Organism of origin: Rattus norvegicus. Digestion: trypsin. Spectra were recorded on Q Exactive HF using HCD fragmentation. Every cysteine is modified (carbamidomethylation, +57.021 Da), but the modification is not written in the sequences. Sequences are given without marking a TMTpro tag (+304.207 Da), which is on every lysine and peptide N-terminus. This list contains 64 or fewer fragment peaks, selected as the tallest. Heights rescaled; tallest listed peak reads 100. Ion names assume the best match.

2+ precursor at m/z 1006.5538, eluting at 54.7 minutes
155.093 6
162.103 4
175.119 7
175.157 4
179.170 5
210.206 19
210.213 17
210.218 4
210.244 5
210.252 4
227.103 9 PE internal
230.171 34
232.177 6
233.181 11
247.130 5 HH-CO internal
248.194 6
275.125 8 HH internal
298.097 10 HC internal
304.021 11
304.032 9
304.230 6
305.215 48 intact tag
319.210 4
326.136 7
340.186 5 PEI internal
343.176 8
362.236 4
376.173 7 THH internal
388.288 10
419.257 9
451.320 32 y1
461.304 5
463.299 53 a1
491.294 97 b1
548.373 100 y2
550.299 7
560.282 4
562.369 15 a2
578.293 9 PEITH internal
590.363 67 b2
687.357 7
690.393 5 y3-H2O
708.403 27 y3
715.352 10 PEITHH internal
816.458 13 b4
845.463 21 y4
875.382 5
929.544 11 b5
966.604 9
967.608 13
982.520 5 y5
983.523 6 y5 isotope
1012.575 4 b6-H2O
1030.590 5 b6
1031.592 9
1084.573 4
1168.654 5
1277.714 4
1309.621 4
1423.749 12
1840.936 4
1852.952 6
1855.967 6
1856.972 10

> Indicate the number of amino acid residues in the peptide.
Number of residues: 11.

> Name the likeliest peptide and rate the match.
WVPEITHHCPK 0.99

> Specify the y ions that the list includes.
y1, y2, y3, y4 and y5.